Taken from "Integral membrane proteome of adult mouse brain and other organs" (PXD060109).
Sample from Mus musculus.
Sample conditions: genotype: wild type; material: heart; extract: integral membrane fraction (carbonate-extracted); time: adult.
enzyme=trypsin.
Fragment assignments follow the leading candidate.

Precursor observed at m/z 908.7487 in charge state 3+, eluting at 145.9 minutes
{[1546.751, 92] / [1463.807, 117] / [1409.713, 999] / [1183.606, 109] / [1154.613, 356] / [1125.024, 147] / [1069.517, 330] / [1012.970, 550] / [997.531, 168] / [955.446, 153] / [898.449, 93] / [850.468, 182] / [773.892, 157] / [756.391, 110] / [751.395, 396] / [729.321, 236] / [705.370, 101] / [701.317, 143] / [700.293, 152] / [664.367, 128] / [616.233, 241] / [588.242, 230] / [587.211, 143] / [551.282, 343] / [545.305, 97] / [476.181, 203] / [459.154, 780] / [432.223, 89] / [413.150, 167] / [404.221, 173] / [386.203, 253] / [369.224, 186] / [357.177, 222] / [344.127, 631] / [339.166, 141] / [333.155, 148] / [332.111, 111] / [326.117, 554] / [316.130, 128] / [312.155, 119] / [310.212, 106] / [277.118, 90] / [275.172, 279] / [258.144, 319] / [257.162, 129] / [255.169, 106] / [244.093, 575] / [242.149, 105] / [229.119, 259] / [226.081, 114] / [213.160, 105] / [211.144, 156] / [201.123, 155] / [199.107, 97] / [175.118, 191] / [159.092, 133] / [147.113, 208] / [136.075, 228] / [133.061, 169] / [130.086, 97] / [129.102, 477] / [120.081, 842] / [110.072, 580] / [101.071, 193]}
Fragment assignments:
mz,ion
147.11,y(1)
275.17,y(2)
404.22,y(3)
551.28,y(4)
664.37,y(5)
751.40,y(6)
850.47,y(7)
997.53,y(8)
1183.61,y(9)
1409.71,y(11)
705.37,y(11)++
1546.75,y(12)
773.89,y(12)++
955.45,y(15)++
1012.97,y(16)++
1069.52,y(17)++
344.13,b(3)
459.15,b(4)
587.21,b(5)
700.29,b(6)
129.10,y(1)-H2O
130.09,y(1)-NH3
257.16,y(2)-H2O
258.14,y(2)-NH3
386.20,y(3)-H2O
1125.02,y(18)-NH3++
326.12,b(3)-H2O
316.13,a(3)
201.12,int. SL
229.12,int. LD
242.15,int. QL
244.09,int. DQ
277.12,int. FE
332.11,int. DDT
357.18,int. LDQ
101.07,imm. Q
110.07,imm. H
120.08,imm. F
159.09,imm. W
Best hit: C[Pyro-carbamidomethyl]SLDQLDDTFHPEWFVSLFEQK 70%; alternatively none of these 30%